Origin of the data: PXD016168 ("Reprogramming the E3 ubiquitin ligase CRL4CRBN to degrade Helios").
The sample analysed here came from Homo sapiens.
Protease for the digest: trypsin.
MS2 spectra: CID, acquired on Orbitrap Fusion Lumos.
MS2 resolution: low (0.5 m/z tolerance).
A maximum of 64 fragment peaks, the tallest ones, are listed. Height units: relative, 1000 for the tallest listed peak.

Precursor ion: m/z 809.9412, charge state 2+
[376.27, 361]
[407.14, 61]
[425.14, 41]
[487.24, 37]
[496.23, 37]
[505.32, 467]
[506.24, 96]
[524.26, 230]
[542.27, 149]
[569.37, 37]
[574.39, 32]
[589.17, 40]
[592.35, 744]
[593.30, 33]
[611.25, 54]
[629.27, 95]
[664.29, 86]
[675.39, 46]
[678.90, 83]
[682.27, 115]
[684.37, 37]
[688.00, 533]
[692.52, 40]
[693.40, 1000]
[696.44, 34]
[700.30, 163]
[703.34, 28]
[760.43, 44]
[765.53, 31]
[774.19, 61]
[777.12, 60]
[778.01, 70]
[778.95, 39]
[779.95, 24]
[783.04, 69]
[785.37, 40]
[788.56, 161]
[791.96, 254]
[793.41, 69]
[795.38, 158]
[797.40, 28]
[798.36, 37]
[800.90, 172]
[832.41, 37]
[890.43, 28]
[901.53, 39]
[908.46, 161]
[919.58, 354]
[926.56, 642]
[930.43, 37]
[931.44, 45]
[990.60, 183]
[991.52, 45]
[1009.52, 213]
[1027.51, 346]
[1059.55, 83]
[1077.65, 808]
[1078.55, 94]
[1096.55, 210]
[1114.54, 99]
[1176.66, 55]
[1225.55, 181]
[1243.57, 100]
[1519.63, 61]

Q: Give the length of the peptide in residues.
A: 13 residues in total.

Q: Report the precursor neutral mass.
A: Neutral mass = 2 × (m/z − 1.00728) = 1617.868 Da.

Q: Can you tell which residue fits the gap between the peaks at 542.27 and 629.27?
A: The residue matching the gap of 87.00 is serine (S), residue mass 87.03.

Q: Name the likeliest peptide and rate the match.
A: EDPTVSALLTSEK[TMT6plex]
Match probability: 0.99
Close rivals: nothing close

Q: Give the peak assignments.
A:
  376.27 y1
  425.14 b4-H2O
  505.32 y2
  506.24 y2 13C
  524.26 b5-H2O
  542.27 b5
  574.39 y3-H2O
  592.35 y3
  593.30 y3 13C
  611.25 b6-H2O
  629.27 b6
  675.39 y4-H2O
  678.90 y11-H2O 2+
  682.27 b7-H2O
  688.00 y11 2+
  693.40 y4
  700.30 b7
  785.37 a8
  788.56 y5-H2O
  795.38 b8-H2O
  800.90 prec-H2O 2+
  901.53 y6-H2O
  908.46 b9-H2O
  919.58 y6
  926.56 b9
  990.60 y7
  991.52 y7 13C
  1009.52 b10-H2O
  1027.51 b10
  1059.55 y8-H2O
  1077.65 y8
  1078.55 y8 13C
  1096.55 b11-H2O
  1114.54 b11
  1176.66 y9
  1225.55 b12-H2O
  1243.57 b12

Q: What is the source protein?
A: Glutathione S-transferase omega-1 (GSTO1, P78417), residues 208 to 220.